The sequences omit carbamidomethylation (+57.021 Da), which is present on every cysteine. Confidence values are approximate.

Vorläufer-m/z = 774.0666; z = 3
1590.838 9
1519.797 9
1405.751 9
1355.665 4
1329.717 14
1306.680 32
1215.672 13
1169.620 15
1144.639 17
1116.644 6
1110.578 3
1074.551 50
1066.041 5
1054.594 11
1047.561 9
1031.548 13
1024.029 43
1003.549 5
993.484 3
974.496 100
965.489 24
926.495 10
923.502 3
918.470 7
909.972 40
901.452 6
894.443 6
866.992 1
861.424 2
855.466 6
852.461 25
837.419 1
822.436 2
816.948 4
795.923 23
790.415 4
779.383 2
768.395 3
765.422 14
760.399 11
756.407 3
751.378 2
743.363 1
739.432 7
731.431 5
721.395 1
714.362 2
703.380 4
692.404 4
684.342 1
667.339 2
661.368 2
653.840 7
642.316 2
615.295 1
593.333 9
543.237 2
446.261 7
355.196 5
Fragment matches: 446.261 is y4 | 593.333 is y5 | 692.404 is y6 | 855.466 is y7 | 926.495 is y8 | 1054.594 is y9 | 1169.620 is y10 | 1306.680 is y11 | 653.840 is y11(2+) | 1405.751 is y12 | 703.380 is y12(2+) | 1519.797 is y13 | 760.399 is y13(2+) | 1590.838 is y14 | 795.923 is y14(2+) | 852.461 is y15(2+) | 909.972 is y16(2+) | 974.496 is y17(2+) | 1024.029 is y18(2+) | 1074.551 is y19(2+) | 901.452 is y16-NH3(2+) | 965.489 is y17-H2O(2+) | 1066.041 is y19-NH3(2+) | 355.196 is b4-H2O | 768.395 is precursor-NH3(3+)
Sequence: TATVEDIANVHDKAYVFGLEK (prob. 0.99)
Modifications: none
Formula: C104H162N26O34
Calculated mass: 2319.1747 Da
Precursor error: +1.4 ppm
Backbone bonds with an ion: 16 of 20
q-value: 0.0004
Measured neutral mass: 2319.178 Da

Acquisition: Sample origin: Arabidopsis thaliana. Strep-Tactin XT affinity purification, SDS-PAGE, 6 gel slices per lane, in-gel trypsin digestion, nanoLC C18 100 min gradient, Q Exactive data-dependent MS/MS. Experimental condition: material: rosette leaf, StrepTactin affinity eluate. Proteins were proteolysed with trypsin. Instrument | Q Exactive.